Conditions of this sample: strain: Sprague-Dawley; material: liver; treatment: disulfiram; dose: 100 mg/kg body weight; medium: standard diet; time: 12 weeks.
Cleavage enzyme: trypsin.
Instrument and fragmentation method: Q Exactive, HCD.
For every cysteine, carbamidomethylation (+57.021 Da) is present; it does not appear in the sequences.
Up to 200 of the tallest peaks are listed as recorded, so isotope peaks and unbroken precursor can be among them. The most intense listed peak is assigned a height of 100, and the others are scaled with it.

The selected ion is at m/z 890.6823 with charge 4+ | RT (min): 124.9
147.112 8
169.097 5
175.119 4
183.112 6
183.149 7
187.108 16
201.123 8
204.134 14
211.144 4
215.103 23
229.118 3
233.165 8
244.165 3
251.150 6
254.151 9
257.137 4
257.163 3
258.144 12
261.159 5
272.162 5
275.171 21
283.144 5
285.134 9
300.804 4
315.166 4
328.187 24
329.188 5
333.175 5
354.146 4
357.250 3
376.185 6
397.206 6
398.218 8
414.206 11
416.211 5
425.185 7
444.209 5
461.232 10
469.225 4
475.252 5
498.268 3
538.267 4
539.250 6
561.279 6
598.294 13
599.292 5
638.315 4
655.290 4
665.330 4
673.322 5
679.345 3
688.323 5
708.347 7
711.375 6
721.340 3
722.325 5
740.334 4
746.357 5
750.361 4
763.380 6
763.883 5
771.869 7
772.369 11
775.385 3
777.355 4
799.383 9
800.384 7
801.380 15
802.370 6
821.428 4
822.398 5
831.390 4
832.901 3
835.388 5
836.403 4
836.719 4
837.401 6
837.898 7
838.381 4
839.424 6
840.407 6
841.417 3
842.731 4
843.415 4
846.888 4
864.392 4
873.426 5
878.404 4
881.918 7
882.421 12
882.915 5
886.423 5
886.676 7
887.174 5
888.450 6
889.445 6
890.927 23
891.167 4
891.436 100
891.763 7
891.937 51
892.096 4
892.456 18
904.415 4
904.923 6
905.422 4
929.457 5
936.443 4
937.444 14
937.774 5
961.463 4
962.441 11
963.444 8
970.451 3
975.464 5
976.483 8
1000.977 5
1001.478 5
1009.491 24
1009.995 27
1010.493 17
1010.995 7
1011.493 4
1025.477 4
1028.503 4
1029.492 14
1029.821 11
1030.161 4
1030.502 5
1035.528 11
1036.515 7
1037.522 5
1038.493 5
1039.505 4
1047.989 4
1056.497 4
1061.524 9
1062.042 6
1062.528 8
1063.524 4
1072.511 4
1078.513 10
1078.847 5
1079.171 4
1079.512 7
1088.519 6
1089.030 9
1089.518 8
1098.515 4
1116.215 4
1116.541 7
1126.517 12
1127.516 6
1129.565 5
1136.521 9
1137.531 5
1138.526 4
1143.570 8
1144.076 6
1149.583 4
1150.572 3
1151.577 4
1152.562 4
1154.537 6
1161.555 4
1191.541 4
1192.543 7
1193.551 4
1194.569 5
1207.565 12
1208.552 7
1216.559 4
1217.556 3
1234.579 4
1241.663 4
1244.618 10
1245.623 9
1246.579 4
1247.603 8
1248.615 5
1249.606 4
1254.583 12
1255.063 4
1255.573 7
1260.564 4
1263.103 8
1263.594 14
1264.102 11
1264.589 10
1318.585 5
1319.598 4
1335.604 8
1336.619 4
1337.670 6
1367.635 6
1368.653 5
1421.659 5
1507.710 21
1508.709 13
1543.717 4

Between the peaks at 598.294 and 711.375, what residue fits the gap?
The spacing comes out at 113.081. That corresponds to leucine or isoleucine (L/I), residue mass 113.084.

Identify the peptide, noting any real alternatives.
VDLFYLHFPDHGTPIEETLQACHQLHQEGK
Certainty: 99%

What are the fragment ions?
1009.995: y17 2+ iso1
1009.491: y17 2+
328.187: b3
215.103: b2
1010.493: y17 2+ iso2
187.108: a2
204.134: y2
1263.594: y22 2+ iso1
598.294: y5
1207.565: y10
1254.583: y22-NH3 2+
772.369: b13 2+ iso1
1264.102: y22 2+ iso2
1035.528: b8
461.232: y4
1136.521: y9
1089.030: y19 2+ iso1
1247.603: b10
147.112: y1
1263.103: y22 2+
1335.604: y11
398.218: int(LHF)
976.483: y8
771.869: b13 2+
1010.995: y17 2+ iso3
886.676: precursor-NH3 4+ iso1
888.450: b7
904.923: y15 2+ iso1
839.424: y7
376.185: int(DLF)
711.375: y6
539.250: int(DLFY)
1088.519: y19 2+
561.279: int(FYLH)
1137.531: y9 iso1
599.292: y5 iso1
329.188: b3 iso1
444.209: y4-NH3
1248.615: b10 iso1
822.398: y7-NH3
1318.585: y11-NH3
673.322: y17 3+
333.175: y3
475.252: b4
1001.478: y17-NH3 2+ iso1
886.423: precursor-NH3 4+
1000.977: y17-NH3 2+
1319.598: y11-NH3 iso1
821.428: y7-H2O
469.225: int(PIEE)
315.166: y3-H2O
1336.619: y11 iso1
1138.526: y9 iso2
904.415: y15 2+
905.422: y15 2+ iso2
831.390: y14-NH3 2+
1056.497: b18 2+
638.315: b5
721.340: b12 2+
775.385: y13 2+

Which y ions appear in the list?
y1, y2, y3, y4, y5, y6, y7, y8, y9, y10, y11, y13, y15, y17, y19 and y22.

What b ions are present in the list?
b2, b3, b4, b5, b7, b8, b10, b12, b13 and b18.

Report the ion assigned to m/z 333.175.
It is y3 at m/z 333.175: the last 3 residues (EGK), charge 1+.